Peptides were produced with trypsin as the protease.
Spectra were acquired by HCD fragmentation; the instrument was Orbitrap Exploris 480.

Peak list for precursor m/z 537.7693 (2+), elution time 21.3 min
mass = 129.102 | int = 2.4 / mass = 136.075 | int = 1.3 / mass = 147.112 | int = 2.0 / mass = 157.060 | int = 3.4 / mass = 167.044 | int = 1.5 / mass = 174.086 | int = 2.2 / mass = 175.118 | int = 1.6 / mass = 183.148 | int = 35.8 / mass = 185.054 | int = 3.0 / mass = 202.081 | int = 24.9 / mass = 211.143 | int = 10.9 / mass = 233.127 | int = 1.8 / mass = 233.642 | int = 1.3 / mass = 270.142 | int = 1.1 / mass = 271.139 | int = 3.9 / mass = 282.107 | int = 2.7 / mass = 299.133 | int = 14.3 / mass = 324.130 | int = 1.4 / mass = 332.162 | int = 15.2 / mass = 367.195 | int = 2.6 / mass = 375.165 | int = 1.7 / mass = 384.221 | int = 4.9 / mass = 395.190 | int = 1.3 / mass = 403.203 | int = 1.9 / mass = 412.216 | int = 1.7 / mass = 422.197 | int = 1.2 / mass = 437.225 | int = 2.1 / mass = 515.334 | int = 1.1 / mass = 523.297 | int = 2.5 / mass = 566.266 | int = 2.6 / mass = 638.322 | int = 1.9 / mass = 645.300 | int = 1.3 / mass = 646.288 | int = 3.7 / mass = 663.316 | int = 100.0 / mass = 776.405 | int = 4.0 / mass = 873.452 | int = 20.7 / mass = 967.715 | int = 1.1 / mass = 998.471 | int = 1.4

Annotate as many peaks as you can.
175.118 y1 +R, 403.203 y4 +NGG, 566.266 y5 +Y, 663.316 y6 +P, 332.162 y6++, 776.405 y7 +I, 873.452 y8 +P, 202.081 b2 +SN, 299.133 b3 +P, 412.216 b4 +I, 646.288 y6-NH3, 185.054 b2-NH3, 282.107 b3-NH3, 395.190 b4-NH3, 174.086 a2, 271.139 a3, 384.221 a4, 183.148 internal PI-CO, 211.143 internal PI, 375.165 internal PYN, 136.075 immonium Y

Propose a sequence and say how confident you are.
#1 SNPIPYNGGR (confidence 0.99)

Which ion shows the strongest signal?
The signal at m/z 663.316 corresponds to y6, namely the last 6 residues (PYNGGR), charge 1+.